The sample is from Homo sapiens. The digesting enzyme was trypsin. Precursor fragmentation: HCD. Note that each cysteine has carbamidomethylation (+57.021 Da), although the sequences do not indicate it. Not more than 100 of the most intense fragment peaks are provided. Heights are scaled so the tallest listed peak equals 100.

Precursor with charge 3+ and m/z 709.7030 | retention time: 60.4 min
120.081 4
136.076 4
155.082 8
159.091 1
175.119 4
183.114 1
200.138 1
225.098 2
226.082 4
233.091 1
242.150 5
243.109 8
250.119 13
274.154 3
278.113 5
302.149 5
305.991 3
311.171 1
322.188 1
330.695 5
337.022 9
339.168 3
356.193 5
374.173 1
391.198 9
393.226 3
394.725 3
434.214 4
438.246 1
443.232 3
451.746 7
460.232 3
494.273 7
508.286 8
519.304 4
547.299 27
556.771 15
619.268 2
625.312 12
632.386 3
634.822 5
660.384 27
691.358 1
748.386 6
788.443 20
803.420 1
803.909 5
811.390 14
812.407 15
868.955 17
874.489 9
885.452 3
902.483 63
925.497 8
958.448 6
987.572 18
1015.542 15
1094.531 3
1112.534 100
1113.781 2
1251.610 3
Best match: RNYIIQNIPGFWMTAFR (prob. 0.99)
Modified residues: none | Molecular formula: C100H147N27O23S | Error: -0.6 ppm | Matched intensity: 76% | Bonds covered: 12 of 16 | Observed mass: 2126.087 Da | Order not fixed by the main ion series: R1-Y3, P9-F11
Interpreted peaks:
y1 175.119
y2 322.188
y3 393.226
y4 494.273
y5 625.312
y6 811.390
y9 1112.534
y9^2 556.771
b3 434.214
b4 547.299
b4^2 274.154
b5 660.384
b5^2 330.695
b6 788.443
b6^2 394.725
b7 902.483
b7^2 451.746
b8^2 508.286
y9-H2O 1094.531
b7-NH3 885.452
b7-NH3^2 443.232
a4 519.304
a5 632.386
a7 874.489
int(PG) 155.082
int(IQ) 242.150
int(QN) 243.109
int(NY-CO) 250.119
int(NY) 278.113
int(PGF) 302.149
int(IQN) 356.193
int(NYI) 391.198
int(PGFWM) 619.268
imm. F 120.081
imm. Y 136.076
imm. W 159.091